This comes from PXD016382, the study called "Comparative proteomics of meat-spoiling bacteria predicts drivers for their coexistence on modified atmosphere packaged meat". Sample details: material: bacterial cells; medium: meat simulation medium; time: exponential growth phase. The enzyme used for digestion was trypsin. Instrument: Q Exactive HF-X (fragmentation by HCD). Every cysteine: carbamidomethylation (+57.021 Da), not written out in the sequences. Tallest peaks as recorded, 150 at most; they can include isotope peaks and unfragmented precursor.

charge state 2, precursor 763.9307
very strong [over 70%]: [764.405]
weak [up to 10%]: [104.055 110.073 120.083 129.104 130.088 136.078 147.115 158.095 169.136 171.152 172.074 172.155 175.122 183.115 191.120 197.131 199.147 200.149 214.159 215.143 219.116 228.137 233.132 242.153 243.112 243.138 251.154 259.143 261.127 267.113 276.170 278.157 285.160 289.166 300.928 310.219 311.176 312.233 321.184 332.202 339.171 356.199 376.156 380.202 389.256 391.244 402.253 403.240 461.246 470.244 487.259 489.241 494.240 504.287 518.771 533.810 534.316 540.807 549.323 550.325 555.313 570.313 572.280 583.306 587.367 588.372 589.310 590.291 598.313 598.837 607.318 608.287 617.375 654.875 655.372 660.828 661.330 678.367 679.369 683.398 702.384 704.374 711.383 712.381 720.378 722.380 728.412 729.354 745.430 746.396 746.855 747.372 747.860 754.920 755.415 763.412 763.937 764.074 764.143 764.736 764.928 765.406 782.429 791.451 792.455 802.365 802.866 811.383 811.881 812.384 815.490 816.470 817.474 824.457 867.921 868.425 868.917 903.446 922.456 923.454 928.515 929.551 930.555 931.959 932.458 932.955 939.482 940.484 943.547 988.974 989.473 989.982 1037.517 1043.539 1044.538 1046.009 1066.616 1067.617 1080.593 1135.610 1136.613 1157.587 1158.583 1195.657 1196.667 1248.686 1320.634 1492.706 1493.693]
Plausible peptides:
- AFIEHLAQLTVER - 0.99
Modified residues: none
Monoisotopic mass: 1525.8253 Da
Precursor mass error: +14.1 ppm
Share of listed intensity explained: 13%
Backbone bonds with an ion: 10 of 12
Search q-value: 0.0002
Observed mass: 1525.847 Da
Peak labels: [(175.122, "y1 +R"), (504.287, "y4 +TVE"), (617.375, "y5 +L"), (745.430, "y6 +Q"), (816.470, "y7 +A"), (929.551, "y8 +L"), (1066.616, "y9 +H"), (533.810, "y9 2+"), (1195.657, "y10 +E"), (654.875, "y11 2+ +I"), (728.412, "y12 2+ +F"), (219.116, "b2 +AF"), (332.202, "b3 +I"), (461.246, "b4 +E"), (356.199, "b6 2+ +HL"), (782.429, "b7 +A"), (158.095, "y1-NH3"), (487.259, "y4-NH3"), (191.120, "a2"), (754.920, "prec-H2O 2+"), (755.415, "prec-NH3 2+"), (110.073, "immonium H"), (120.083, "immonium F"), (534.316, "y9 2+ iso1"), (655.372, "y11 2+ iso1"), (817.474, "y7 iso1"), (930.555, "y8 iso1"), (1067.617, "y9 iso1"), (1196.667, "y10 iso1")]
Probably mixed in: VVLNGALEGDYNDHIEFINR, charge 3, m/z 763.39; its peaks: b2 199.147, y2 289.166, b3 312.233, y3 402.253, y4 549.323, y5 678.367, y6 791.451, y7 928.515, y8 1043.539, y9 1157.587, y12 1492.706